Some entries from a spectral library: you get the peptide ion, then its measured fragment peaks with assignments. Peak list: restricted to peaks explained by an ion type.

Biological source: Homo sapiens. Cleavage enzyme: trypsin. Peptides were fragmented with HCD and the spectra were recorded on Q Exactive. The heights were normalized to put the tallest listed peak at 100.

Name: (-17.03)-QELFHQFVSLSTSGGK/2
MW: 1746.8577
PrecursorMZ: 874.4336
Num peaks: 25
110.0717 93 immonium H
120.0814 100 immonium F
129.1024 23 y1-H2O
147.1132 22 y1
204.1348 18 y2
261.1554 47 y3
348.1880 38 y4
449.2399 18 y5
536.2665 48 y6
610.2938 31 a5
624.3187 49 y12++
638.2934 52 b5
736.3815 55 y8
766.3506 57 b6
835.4490 23 y9
865.4269 25 prec-H2O++
865.9100 36 prec-NH3++
913.4121 27 b7
982.5085 45 y10
1012.4792 37 b8
1081.5084 18 b9-H2O
1082.5110 20 b9-NH3
1093.5729 22 y11-NH3
1110.5635 39 y11
1247.6233 24 y12
Conf.: confident